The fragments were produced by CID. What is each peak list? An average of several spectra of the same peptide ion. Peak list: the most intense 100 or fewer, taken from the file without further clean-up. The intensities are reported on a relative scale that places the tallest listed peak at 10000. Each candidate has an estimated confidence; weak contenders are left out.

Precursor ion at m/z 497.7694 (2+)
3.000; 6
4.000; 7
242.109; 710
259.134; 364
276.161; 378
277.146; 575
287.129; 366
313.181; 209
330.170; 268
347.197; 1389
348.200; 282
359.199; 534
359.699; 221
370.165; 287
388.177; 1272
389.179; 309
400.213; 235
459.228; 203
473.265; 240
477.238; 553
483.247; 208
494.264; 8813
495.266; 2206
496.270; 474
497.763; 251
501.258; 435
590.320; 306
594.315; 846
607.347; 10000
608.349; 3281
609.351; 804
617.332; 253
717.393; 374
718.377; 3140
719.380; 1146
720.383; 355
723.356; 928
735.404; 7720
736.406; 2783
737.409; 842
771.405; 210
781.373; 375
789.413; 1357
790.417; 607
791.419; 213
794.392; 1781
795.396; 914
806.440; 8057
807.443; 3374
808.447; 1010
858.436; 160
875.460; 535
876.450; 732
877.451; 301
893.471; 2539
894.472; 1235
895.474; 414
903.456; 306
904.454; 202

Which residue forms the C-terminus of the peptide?
Arginine, symbol R.

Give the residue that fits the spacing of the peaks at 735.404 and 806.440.
Peak-to-peak difference 71.036; matches alanine (A), residue mass 71.037.

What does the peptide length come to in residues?
A total of 9 residues.

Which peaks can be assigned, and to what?
y2 +TR 276.161, y3 +A 347.197, y4 +F 494.264, y5 +I 607.347, y6 +Q 735.404, y7 +A 806.440, y8 +S 893.471, b4 388.177, b5 +I 501.258, y2-NH3 259.134, y3-NH3 330.170, y4-NH3 477.238, y5-NH3 590.320, y6-H2O 717.393, y6-NH3 718.377, y6-H2O^2 359.199, y7-NH3 789.413, y8-H2O 875.460, y8-NH3 876.450, b3-H2O 242.109, b4-H2O 370.165, b5-H2O 483.247, a5 473.265, parent^2 497.763, int SAQ 287.129, int AQI 313.181, int SAQI 400.213, y3+i 348.200, y6-H2O^2+i 359.699, b4+i 389.179, y4+i 495.266, y4+2i 496.270, y5+i 608.349, y5+2i 609.351, y6-NH3+i 719.380, y6-NH3+2i 720.383, y6+i 736.406, y6+2i 737.409, y7-NH3+i 790.417, y7-NH3+2i 791.419, y7+i 807.443, y7+2i 808.447, y8-NH3+i 877.451, y8+i 894.472, y8+2i 895.474

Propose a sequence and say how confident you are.
1) TSAQIFATR 99%

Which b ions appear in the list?
b4 and b5.